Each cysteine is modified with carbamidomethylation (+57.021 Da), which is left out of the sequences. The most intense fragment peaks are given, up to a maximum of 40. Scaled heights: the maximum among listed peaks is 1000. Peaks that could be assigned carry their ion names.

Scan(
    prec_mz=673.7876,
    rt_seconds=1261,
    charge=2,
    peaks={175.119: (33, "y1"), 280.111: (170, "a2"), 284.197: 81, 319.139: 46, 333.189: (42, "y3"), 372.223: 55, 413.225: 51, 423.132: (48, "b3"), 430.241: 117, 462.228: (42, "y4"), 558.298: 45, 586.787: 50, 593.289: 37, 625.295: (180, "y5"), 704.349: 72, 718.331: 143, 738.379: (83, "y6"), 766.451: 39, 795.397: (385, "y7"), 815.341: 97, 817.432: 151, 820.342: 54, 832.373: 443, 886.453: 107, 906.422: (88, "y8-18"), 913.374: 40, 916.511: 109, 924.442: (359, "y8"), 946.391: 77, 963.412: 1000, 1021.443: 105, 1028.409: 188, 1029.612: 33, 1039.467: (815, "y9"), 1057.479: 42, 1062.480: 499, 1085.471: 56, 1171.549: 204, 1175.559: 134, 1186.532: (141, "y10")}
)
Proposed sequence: CFDEGLYESAR
Probability correct: 99%
Other candidates: none close
PTMs: only the fixed ones
Molecular formula: C57H83N15O21S
Theoretical neutral mass: 1345.5609 Da
Bond coverage: 9 of 10
Protein: Clathrin heavy chain (PPAR00522_LOCUS12783, A0A7S0V4E8)
Residues the ladder does not order: S9-A10

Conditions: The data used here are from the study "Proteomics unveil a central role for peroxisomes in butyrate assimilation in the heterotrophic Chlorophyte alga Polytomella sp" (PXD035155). The sample comes from Polytomella sp. SAG 198.80. The sample: strain: SAG 198.80; material: cells; medium: HBP medium with butyrate (1 gC/L); time: exponential growth phase. Enzymatic digestion was performed using trypsin. Spectrometer: Q Exactive HF.